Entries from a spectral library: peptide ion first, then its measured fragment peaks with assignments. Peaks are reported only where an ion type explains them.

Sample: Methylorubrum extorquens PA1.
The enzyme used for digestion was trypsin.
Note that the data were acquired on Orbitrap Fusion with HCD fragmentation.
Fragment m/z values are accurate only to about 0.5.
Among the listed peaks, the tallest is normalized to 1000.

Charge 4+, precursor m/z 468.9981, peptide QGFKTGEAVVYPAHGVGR
(110.3,153) [immonium H];
(136.1,327) [immonium Y];
(169.1,92) [b2-NH3];
(175.1,175) [y1];
(215.2,129) [y2-NH3];
(263.2,646) [y5²⁺];
(347.3,1000) [y7²⁺];
(388.2,355) [y4];
(428.9,309) [y8²⁺];
(464.6,237) [parent-H2O⁴⁺];
(525.4,276) [y5];
(596.4,848) [y6];
(693.4,387) [y7];
(694.4,225) [y7 iso1];
(802.4,111) [b8-NH3]
Confidence: 0.99

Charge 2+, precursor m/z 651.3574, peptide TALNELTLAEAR
(145.2,313) [a2];
(173.1,613) [b2];
(175.2,88) [y1];
(228.2,161) [y2-H2O];
(246.0,220) [y2];
(286.2,184) [b3];
(375.1,176) [y3];
(400.3,58) [b4];
(446.1,372) [y4];
(501.3,35) [a5];
(512.2,110) [b5-NH3];
(529.3,145) [b5];
(559.4,311) [y5];
(560.5,50) [y5 iso1];
(625.4,59) [b6-NH3];
(660.4,1000) [y6];
(661.3,193) [y6 iso1];
(725.4,55) [b7-H2O];
(773.5,639) [y7];
(774.5,218) [y7 iso1];
(884.6,50) [y8-H2O];
(902.6,335) [y8];
(903.6,78) [y8 iso1];
(1016.7,566) [y9];
(1017.7,195) [y9 iso1];
(1129.7,121) [y10]
Confidence: 0.99

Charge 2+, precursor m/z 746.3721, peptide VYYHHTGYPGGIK
(129.1,191) [y1-H2O];
(130.1,408) [y1-NH3];
(136.1,207) [immonium Y];
(147.2,301) [y1];
(235.1,256) [a2];
(263.1,249) [b2];
(374.2,153) [y4];
(465.3,242) [y9²⁺];
(471.3,889) [y5];
(472.3,132) [y5 iso1];
(533.9,725) [y10²⁺];
(535.3,282) [a4];
(563.3,276) [b4];
(615.4,470) [y11²⁺];
(672.4,275) [a5];
(691.5,380) [y7];
(692.5,128) [y7 iso1];
(697.0,421) [y12²⁺];
(700.5,152) [b5];
(737.5,648) [parent-H2O²⁺];
(783.5,146) [b6-H2O];
(792.5,730) [y8];
(793.5,259) [y8 iso1];
(801.5,130) [b6];
(911.5,129) [y9-H2O];
(929.5,1000) [y9];
(930.6,317) [y9 iso1];
(1021.5,321) [b8];
(1022.5,121) [b8 iso1];
(1066.6,224) [y10];
(1229.6,147) [y11];
(1232.5,231) [b11]
Confidence: 0.99